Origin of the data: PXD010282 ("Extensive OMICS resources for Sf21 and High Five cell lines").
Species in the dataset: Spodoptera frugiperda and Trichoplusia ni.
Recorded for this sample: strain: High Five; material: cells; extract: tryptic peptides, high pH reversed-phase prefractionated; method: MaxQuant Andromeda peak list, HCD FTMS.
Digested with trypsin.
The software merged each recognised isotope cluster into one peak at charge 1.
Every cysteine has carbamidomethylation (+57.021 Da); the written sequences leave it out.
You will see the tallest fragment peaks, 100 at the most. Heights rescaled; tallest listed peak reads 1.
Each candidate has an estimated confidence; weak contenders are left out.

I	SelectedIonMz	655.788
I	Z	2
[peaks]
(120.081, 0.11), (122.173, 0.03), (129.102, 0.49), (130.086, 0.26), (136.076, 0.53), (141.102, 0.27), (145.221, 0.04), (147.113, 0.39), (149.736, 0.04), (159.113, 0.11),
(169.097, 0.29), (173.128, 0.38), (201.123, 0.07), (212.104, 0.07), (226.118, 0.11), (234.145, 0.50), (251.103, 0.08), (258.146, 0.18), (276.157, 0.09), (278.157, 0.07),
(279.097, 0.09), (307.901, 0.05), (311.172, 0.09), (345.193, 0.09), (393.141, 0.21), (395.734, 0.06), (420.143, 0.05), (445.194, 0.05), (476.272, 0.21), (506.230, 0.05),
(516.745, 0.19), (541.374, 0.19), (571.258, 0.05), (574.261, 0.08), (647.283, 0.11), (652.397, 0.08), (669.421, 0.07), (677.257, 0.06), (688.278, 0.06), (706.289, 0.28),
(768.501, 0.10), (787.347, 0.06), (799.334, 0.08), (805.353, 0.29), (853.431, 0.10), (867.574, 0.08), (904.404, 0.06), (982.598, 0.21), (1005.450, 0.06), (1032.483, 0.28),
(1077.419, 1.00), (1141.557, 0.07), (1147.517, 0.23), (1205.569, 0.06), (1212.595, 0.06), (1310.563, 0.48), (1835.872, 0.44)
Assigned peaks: 147.113 y1+ +K, 234.145 y2+ +S, 706.289 y6+, 805.353 y7+ +V, 1032.483 y9+ +NL, 516.745 y9++, 1147.517 y10+ +D, 574.261 y10++, 279.097 b2+ +YD, 393.141 b3+ +N, 506.230 b4+ +L, 129.102 y1-H2O+, 130.086 y1-NH3+, 688.278 y6-H2O+, 787.347 y7-H2O+, 251.103 a2+, 647.283 parent-NH3++, 120.081 Imm-F, 136.076 Imm-Y
Putative peptide: YDNLVGMFDSK, carrying a sodium ion in place of a proton (+21.982 Da) at an undetermined site
P(correct): 90%
Precursor neutral mass: 1309.561 Da